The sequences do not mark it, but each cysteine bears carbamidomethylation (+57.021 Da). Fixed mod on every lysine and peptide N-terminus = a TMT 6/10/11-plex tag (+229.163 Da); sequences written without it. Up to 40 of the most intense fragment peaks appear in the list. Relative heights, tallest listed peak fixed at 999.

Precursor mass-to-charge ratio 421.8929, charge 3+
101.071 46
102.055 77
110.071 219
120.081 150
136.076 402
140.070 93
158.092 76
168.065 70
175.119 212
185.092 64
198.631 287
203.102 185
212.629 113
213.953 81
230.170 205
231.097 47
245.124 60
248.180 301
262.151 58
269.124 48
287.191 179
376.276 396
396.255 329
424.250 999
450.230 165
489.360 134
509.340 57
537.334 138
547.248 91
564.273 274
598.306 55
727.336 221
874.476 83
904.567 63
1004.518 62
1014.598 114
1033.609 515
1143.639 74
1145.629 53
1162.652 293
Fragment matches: 110.07 [immonium H]; 136.08 [immonium Y]; 158.09 [y1-NH3]; 175.12 [y1]; 212.63 [b2²⁺]; 230.17 [whole tag]; 245.12 [y2-NH3]; 262.15 [y2]; 287.19 [b1]; 396.26 [a2]; 424.25 [b2]; 450.23 [y4]; 509.34 [a3]; 537.33 [b3]; 547.25 [y5-NH3]; 564.27 [y5]; 727.34 [y6]
First choice: GHIYNSTSR [high, 99%]
Calculated monoisotopic mass: 1262.6570 Da | Mass error: -0.1 ppm | Bonds covered: 7 of 8 | Source protein: E3 ubiquitin-protein ligase MYCBP2 (MYCBP2, O75592) | Taxon: Homo sapiens

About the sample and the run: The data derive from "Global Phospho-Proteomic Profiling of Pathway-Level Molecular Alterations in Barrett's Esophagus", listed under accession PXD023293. Species of origin: Homo sapiens. Proteins were cut into peptides with trypsin. The mass spectrometer was Q Exactive HF-X. These are deconvoluted peaks, so an ion of higher charge, the precursor included, can appear at its 1+ m/z.